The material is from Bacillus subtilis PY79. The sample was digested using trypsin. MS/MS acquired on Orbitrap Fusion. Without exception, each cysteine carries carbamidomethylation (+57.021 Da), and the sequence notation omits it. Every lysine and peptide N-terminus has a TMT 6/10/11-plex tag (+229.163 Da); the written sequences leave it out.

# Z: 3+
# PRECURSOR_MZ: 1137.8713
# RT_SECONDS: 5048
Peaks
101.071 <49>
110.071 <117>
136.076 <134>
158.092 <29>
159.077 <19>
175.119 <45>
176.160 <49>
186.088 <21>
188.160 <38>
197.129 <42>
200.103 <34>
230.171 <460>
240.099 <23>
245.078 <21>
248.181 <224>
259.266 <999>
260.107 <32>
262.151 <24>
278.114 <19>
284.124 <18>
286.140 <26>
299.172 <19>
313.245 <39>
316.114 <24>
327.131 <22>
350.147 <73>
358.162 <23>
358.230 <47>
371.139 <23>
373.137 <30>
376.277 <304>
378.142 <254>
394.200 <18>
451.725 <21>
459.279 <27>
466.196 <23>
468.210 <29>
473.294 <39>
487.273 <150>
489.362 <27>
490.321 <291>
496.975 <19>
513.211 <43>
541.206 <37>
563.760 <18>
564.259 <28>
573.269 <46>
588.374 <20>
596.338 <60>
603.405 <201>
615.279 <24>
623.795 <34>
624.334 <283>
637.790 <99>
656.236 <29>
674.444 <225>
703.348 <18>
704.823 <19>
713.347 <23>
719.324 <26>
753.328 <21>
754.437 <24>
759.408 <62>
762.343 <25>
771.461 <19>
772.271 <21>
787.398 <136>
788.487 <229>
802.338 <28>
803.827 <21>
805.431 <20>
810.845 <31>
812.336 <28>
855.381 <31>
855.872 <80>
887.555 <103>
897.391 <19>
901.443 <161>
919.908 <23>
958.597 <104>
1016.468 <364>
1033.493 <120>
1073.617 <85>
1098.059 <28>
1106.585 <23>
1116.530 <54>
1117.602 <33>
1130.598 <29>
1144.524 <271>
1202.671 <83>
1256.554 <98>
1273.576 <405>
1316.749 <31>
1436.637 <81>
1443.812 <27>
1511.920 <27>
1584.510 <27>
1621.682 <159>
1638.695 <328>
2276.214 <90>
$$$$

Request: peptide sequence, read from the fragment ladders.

Converting the precursor at m/z 1137.8713 (3+) to neutral mass gives 3410.592 Da.

From the C-terminus, the y series, with water plus one proton (19.018) as its origin:
y1 376.277: +357.259 = K(+229.16)
y2 490.321: +114.044 = N
y3 603.405: +113.084 = L/I
y4 674.444: +71.039 = A
y5 788.487: +114.043 = N
y6 887.555: +99.068 = V
y7 958.597: +71.042 = A
y8 1073.617: +115.020 = D
y9 1202.671: +129.054 = E
y11 1443.812: +241.141 = tentatively L/I + Q, order unknown
What remains between the final y ion and the whole peptide (MH+)? 1967.79 = a stretch of undetermined residues

The b series goes from the N-terminus, and its starting value is a proton (1.007):
b1 358.230: +357.223 = Q with the terminal +229.16
b2 487.273: +129.043 = E
b3 624.334: +137.061 = H
b4 787.398: +163.064 = Y
b5 901.443: +114.045 = N
b6 1016.468: +115.025 = D
b7 1144.524: +128.056 = Q
b8 1273.576: +129.052 = E
b9 1436.637: +163.061 = Y
b11 1638.695: +202.058 = tentatively A + M, or D + S, order unknown

Given the precursor mass, the b ion at 1638.695 and the y ion at 1443.812 break bonds that are 330.10 apart: a stretch of undetermined residues

That gives QEHYNDQEY[202.058 Da][330.10 Da][241.141 Da]EDAVNALNK; these steps do not settle the rest. L is written for L/I.

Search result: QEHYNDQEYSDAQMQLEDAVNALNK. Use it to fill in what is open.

The gap of 202.058 is SD, calculated 202.059.
The gap of 330.10 is AQM, calculated 330.136.
The gap of 241.141 is QL, calculated 241.143.
Total: 3410.609 Da calculated, 3410.592 Da from the precursor.

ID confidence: very likely, 90%
Assignments: 101.071 = immonium Q | 110.071 = immonium H | 136.076 = immonium Y | 158.092 = int. NA-CO | 186.088 = int. NA | 200.103 = int. AQ | 230.171 = intact tag | 245.078 = int. ED | 260.107 = int. QM | 278.114 = int. YN | 286.140 = int. DAV | 299.172 = int. NAL | 316.114 = int. EDA | 358.162 = int. LED | 358.230 = b1 | 373.137 = int. DQE | 376.277 = y1 | 394.200 = b4(2+) | 459.279 = a2 | 473.294 = y2-NH3 | 487.273 = b2 | 490.321 = y2 | 563.760 = b7-H2O(2+) | 564.259 = b7-NH3(2+) | 596.338 = a3 | 603.405 = y3 | 624.334 = b3 | 674.444 = y4 | 753.328 = b10-H2O(2+) | 759.408 = a4 | 762.343 = b10(2+) | 771.461 = y5-NH3 | 787.398 = b4 | 788.487 = y5 | 810.845 = b11-H2O(2+) | 855.381 = b12(2+) | 887.555 = y6 | 901.443 = b5 | 958.597 = y7 | 1016.468 = b6 | 1073.617 = y8 | 1116.530 = a7 | 1144.524 = b7 | 1202.671 = y9 | 1256.554 = b8-NH3 | 1273.576 = b8 | 1436.637 = b9 | 1443.812 = y11 | 1621.682 = b11-NH3 | 1638.695 = b11